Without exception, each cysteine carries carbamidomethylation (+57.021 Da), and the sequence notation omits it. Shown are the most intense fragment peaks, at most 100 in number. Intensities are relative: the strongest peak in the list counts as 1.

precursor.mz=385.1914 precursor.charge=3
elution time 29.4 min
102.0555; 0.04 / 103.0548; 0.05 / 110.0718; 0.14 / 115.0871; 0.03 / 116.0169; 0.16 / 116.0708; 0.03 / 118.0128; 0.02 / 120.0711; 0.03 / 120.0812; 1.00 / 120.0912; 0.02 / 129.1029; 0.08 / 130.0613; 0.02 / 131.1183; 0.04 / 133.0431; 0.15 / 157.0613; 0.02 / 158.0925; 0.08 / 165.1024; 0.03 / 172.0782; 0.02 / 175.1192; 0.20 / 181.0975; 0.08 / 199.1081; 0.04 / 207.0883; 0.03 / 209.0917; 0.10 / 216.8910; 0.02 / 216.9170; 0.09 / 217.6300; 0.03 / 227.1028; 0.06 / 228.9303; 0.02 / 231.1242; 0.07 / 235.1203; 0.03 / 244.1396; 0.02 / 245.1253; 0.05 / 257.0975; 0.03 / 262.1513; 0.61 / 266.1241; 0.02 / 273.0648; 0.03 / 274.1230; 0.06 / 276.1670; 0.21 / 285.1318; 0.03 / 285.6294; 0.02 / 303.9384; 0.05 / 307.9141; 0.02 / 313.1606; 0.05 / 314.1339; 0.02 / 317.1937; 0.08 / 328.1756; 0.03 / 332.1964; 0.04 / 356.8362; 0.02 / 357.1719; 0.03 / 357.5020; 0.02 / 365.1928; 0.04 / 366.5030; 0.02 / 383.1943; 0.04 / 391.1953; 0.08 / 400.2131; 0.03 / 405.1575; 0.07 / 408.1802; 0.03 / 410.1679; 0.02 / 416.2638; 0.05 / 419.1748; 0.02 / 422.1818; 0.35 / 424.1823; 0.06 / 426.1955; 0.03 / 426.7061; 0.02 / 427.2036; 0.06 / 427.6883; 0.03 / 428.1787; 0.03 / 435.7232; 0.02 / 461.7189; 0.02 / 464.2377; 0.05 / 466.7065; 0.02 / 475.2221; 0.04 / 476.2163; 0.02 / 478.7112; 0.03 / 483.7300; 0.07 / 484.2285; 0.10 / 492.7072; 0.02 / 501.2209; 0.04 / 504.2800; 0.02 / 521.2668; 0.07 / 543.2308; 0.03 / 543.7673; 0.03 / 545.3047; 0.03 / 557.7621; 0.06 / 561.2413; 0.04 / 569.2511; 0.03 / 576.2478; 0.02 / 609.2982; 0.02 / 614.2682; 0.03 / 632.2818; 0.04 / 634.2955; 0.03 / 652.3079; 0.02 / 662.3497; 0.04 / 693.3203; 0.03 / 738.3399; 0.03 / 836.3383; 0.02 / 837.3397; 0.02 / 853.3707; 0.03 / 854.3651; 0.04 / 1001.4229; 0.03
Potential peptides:
- EPGAHSALDTR, high, 99%
PTMs: none
Molecular formula: C47H76N16O18
Monoisotopic mass: 1152.5523 Da
Error: +0.0 ppm
Matched intensity: 19%
Backbone bonds with an ion: 8 of 10
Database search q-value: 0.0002
Neutral mass: 1152.552 Da
Annotated peaks: a1 = 102.06, Imm-H = 110.07, y1-NH3 = 158.09, y1 = 175.12, a2 = 199.11, b2-H2O = 209.09, b2 = 227.10, y2 = 276.17, y3 = 391.20, y7^2 = 400.21, y8^2 = 435.72, y9^2 = 464.24, y4 = 504.28, b6-H2O = 561.24, b7-H2O = 632.28, y6 = 662.35

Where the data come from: Sample source (organism): Mus musculus. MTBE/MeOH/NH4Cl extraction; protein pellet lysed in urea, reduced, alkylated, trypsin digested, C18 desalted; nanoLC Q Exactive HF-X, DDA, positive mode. Sample details: genotype: wild type; health: healthy. Digestion enzyme: trypsin. Mass spectrometer Q Exactive HF-X, fragmentation HCD.